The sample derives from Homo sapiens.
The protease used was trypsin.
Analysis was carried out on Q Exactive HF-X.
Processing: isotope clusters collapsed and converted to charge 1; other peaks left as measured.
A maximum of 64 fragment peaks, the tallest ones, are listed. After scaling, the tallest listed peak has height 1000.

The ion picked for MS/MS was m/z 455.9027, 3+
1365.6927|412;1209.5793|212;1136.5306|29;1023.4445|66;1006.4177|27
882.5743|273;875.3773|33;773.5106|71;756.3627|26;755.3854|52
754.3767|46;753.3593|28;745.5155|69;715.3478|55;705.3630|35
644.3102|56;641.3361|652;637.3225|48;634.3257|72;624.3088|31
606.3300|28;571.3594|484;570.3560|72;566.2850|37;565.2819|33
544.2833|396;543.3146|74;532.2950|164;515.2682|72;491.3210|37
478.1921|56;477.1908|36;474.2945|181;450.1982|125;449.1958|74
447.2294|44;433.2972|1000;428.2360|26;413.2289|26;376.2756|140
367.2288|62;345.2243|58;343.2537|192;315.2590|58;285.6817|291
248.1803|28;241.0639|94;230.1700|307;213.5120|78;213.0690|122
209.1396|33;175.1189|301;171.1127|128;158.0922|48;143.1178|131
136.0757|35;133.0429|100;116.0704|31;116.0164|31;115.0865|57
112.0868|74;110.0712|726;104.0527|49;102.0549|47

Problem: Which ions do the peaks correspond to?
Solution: imm E 102.0549; imm M 104.0527; imm R-NH3 112.0868; imm C(cam) 133.0429; y1-NH3 158.0922; y1 175.1189; cleaved tag 230.1700; a1 315.2590; b1 343.2537; y3-NH3 428.2360; b2 474.2945; y4-NH3 515.2682; y4 532.2950; a3 606.3300; b3 634.3257; y5-NH3 644.3102; b4 705.3630; y6-NH3 715.3478; y7-NH3 875.3773; y8-NH3 1006.4177; y8 1023.4445; precursor 1365.6927

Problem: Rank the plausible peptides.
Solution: [TMT6plex]-LMC[Carbamidomethyl]AESNRR
Conf.: 99%
Close rivals: n/a

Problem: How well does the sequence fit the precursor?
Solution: The calculated m/z equals 455.9025; accordingly, the error equals +0.5 ppm.

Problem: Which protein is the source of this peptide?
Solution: Complement factor D (CFD, P00746), residues 193 to 201.